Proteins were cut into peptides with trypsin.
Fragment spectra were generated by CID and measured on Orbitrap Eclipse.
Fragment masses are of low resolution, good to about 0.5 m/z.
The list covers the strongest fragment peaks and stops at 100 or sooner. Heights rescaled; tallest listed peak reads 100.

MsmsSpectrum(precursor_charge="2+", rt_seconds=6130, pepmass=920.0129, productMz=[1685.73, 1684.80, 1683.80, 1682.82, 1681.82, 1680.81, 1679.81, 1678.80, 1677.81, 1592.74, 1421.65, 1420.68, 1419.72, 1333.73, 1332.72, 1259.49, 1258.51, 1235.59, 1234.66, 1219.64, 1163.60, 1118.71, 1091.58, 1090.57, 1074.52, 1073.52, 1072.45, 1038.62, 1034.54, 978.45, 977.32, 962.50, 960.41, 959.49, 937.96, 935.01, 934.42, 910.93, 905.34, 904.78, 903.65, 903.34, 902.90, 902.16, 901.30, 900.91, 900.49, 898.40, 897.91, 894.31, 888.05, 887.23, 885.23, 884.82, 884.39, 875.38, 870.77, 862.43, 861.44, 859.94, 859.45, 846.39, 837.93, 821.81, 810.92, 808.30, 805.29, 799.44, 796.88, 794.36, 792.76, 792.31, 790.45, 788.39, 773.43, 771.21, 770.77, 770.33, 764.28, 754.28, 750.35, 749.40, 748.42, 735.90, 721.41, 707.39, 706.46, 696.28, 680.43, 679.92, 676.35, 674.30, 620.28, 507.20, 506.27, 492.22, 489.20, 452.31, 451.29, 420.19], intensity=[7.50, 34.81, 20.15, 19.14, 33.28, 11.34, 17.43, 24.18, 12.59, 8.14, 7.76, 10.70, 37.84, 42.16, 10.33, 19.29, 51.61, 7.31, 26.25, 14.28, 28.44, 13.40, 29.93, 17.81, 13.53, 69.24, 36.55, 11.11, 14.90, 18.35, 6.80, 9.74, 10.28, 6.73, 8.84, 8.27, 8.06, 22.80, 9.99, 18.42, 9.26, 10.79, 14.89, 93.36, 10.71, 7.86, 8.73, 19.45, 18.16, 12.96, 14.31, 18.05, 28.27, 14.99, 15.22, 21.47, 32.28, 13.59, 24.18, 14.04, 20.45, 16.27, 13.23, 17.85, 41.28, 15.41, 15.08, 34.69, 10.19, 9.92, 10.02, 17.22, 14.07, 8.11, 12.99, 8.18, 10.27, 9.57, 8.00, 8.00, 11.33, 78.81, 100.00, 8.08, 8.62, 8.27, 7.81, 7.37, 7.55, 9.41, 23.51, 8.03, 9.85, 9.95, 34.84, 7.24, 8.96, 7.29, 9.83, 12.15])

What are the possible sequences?
(+304.21)-DSLTSLLEAVPSFR 0.99

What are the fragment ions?
mz,ion
420.19,b1
489.20,b2-18 or y4-17
506.27,y4
620.28,b3
676.35,y6
721.41,b4
788.39,y7-17
790.45,b5-18
805.29,y7
808.30,b5
900.49,y8-18
910.93,p-18^2+
1034.54,b7
1118.71,y10
1163.60,b8
1219.64,y11
1234.66,b9
1235.59,b9 13C
1332.72,y12
1333.73,b10
1419.72,y13
1420.68,y13 13C

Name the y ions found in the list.
y4, y6, y7, y10, y11, y12 and y13.

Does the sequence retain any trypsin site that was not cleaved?
It has none.

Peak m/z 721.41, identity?
The peak at m/z 721.41 belongs to b4, i.e. the first 4 residues (DSLT), charge 1+.